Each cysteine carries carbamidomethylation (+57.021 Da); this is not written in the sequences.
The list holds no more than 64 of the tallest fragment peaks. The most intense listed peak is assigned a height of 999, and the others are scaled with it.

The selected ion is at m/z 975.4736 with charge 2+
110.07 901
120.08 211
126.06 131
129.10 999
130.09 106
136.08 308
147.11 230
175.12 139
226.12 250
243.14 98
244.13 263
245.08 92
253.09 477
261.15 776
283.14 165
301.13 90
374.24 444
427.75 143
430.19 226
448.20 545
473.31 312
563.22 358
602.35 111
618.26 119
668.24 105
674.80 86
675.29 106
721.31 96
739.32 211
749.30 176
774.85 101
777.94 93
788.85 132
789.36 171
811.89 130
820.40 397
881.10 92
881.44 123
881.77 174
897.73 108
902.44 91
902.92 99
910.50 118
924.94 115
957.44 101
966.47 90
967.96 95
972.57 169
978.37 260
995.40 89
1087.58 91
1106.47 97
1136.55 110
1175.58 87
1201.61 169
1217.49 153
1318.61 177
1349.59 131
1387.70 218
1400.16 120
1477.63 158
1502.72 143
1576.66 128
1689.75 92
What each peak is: 147.11 y1, 261.15 y2, 374.24 y3, 473.31 y4, 602.35 y5, 972.57 y8, 1087.58 y9, 1387.70 y11, 1502.72 y12, 820.40 y13^2+, 448.20 b3, 563.22 b4, 749.30 b5, 978.37 b7, 1106.47 b8, 618.26 b9^2+, 674.80 b10^2+, 1477.63 b11, 739.32 b11^2+, 788.85 b12^2+, 902.44 b14^2+, 129.10 y1-H2O, 130.09 y1-NH3, 244.13 y2-NH3, 811.89 y13-NH3^2+, 430.19 b3-H2O, 1217.49 b9-H2O, 283.14 a2, 721.31 a5, 966.47 p-H2O^2+, 253.09 int. HD, 301.13 int. YH, 110.07 imm H, 120.08 imm F, 136.08 imm Y
Putative peptide: FYHDWNDKEIEVLNK
Confidence: firm
Formula: C90H128N22O27
Error: +0.4 ppm
Matched intensity: 72%
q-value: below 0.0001
Order not fixed by the main ion series: F1-Y2

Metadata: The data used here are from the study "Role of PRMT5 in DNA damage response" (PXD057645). Species of origin: Homo sapiens. The study examines PRMT5, a symmetric arginine dimethyltransferase, and its interacting nuclear and mitochondrial proteins in human cells, and evaluates arginine methylation of these partners. The sample: treatment: untreated. The protease here was trypsin. Peptides were fragmented with HCD and the spectra were recorded on Orbitrap Exploris 240.